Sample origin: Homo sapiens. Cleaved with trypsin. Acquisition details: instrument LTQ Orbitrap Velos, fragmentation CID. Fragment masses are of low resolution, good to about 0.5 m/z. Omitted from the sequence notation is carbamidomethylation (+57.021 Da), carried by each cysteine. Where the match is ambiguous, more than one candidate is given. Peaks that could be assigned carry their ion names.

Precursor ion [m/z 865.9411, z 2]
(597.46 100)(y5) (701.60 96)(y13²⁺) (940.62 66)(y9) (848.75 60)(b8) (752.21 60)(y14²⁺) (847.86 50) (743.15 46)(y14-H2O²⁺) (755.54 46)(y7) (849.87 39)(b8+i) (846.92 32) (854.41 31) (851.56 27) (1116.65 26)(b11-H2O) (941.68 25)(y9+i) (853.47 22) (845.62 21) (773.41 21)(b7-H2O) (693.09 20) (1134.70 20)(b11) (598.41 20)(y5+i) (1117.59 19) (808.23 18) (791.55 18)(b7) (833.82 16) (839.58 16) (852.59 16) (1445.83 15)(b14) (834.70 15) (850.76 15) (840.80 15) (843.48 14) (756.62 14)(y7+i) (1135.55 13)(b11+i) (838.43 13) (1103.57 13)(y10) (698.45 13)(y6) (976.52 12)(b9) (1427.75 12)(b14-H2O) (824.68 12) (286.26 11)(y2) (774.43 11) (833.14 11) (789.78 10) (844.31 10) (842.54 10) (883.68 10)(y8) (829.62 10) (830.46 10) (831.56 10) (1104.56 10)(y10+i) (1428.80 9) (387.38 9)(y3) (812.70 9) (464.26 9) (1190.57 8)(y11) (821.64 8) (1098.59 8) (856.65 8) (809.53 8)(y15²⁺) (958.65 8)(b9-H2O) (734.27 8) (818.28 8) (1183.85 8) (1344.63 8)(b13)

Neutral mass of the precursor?
1729.868 Da, which is the difference m/z − 1.00728 multiplied by 2.

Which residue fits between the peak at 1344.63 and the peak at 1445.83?
Delta = 101.20; match: threonine (T) (residue mass 101.05).

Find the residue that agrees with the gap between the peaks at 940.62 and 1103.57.
The gap comes to 162.95. The residue that fits is tyrosine (Y), residue mass 163.06.

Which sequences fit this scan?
{"LDTPNSYGQGTPLTPR(me)": "99%"}

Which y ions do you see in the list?
y2, y3, y5, y6, y7, y8, y9, y10, y11, y13, y14 and y15.